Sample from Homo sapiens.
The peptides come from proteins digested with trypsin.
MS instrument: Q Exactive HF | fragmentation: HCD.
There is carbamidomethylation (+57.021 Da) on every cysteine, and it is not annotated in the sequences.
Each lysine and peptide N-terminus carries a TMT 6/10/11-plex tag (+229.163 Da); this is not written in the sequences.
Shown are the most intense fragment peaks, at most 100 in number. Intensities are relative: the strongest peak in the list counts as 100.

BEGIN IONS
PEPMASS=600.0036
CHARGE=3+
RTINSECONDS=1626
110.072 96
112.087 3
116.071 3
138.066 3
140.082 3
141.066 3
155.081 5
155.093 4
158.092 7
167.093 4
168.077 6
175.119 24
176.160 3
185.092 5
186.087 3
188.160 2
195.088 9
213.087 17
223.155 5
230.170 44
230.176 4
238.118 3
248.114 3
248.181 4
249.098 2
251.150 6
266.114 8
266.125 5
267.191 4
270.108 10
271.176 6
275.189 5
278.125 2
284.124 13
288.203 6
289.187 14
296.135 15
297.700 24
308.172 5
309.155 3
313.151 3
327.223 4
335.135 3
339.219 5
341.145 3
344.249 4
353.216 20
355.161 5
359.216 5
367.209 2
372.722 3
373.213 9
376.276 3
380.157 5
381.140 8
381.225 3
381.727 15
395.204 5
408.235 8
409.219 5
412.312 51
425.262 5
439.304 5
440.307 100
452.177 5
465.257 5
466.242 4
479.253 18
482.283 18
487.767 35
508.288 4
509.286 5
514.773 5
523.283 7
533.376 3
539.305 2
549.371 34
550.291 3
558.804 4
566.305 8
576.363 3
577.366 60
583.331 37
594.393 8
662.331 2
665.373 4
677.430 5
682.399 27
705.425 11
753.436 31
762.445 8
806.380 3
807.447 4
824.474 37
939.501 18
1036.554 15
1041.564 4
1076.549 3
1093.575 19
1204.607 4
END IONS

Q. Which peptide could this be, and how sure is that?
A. PIHQGPDAAVTGHIR (confidence 99%)

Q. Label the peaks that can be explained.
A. b2 440.307, imm H 110.072, b3 577.366, a2 412.312, whole tag 230.170, y8 824.474, y5 583.331, b7 2+ 487.767, a3 549.371, y7 753.436, y6 682.399, y1 175.119, b4 2+ 353.216, y11 1093.575, y9 939.501, y4 482.283, b7-NH3 2+ 479.253, int. PD 213.087, int. TGH 296.135, b5 2+ 381.727, y10 1036.554, b3 2+ 289.187, int. PDA 284.124, b4 705.425, int. GPD 270.108, b5-NH3 2+ 373.213, int. GH 195.088, b5 762.445, y5-NH3 566.305, y3-NH3 408.235, y1-NH3 158.092, b8 2+ 523.283, int. IH 251.150, y2 288.203, y2-NH3 271.176, y3 425.262, int. GHI 308.172, int. TGHI 409.219, int. IH-CO 223.155, y4-NH3 465.257, a4 677.430, int. GP 155.081, int. PDAA 355.161, int. VTGH 395.204, int. PD-CO 185.092, int. HQ 266.125, b8-NH3 2+ 514.773, y12-NH3 1204.607, b1 327.223, b9 2+ 558.804, int. GH-CO 167.093, y6-NH3 665.373, y8-NH3 807.447, int. GPDA 341.145, b9-NH3 2+ 550.291, b5-H2O 2+ 372.722, int. QG 186.087, imm R-NH3 112.087, y11-NH3 1076.549, int. TGH-H2O 278.125

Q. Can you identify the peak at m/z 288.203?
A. The ion y2 accounts for m/z 288.203: the last 2 residues (IR), charge 1+.

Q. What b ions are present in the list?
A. b1, b2, b3, b4, b5, b7, b8 and b9.

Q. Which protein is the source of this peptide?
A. Coatomer subunit beta (COPB1, P53618), residues 914 to 928.